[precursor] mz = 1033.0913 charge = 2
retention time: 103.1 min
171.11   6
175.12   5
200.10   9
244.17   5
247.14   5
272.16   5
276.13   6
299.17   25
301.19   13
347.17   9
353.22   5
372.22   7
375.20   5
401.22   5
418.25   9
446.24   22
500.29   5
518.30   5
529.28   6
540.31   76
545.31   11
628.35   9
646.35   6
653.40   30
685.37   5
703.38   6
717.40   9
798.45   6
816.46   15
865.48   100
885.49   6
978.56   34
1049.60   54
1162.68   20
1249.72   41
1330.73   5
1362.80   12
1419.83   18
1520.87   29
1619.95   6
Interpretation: VAQFVTGLSIALPDIPAAGPK
Confidence: firm
Not ruled out: none
Chemical formula: C96H157N23O27
Matched intensity: 94%
Protein match: Matrix-associated zinc metalloprotease FibA (fibA, Q1CZD2)
Precursor neutral mass: 2064.168 Da
Stretches of unproven order: V1-A2, P13-D14, P16-A17, P20-K21
Marked peaks:
171.11: b2
200.10: AQ internal
244.17: y2
247.14: FV internal
272.16: TGL internal
276.13: QF internal
299.17: b3
301.19: y3
347.17: AQF internal
353.22: IPAA internal
372.22: y4
375.20: QFV internal
418.25: a4
446.24: b4
540.31: y6
545.31: b5
628.35: b6-H2O
646.35: b6
653.40: y7
685.37: b7-H2O
703.38: b7
798.45: b8-H2O
816.46: b8
865.48: y9
885.49: b9-H2O
978.56: y10
1049.60: y11
1162.68: y12
1249.72: y13
1362.80: y14
1419.83: y15
1520.87: y16
1619.95: y17

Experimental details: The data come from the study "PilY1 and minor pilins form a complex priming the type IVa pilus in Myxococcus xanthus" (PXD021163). Sample species: Myxococcus xanthus DK 1622. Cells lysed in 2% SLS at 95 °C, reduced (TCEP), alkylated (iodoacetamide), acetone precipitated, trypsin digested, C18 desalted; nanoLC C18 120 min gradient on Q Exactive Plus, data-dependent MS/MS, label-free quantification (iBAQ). Recorded for this sample: strain: DK1622 derivative. Cleavage enzyme: trypsin.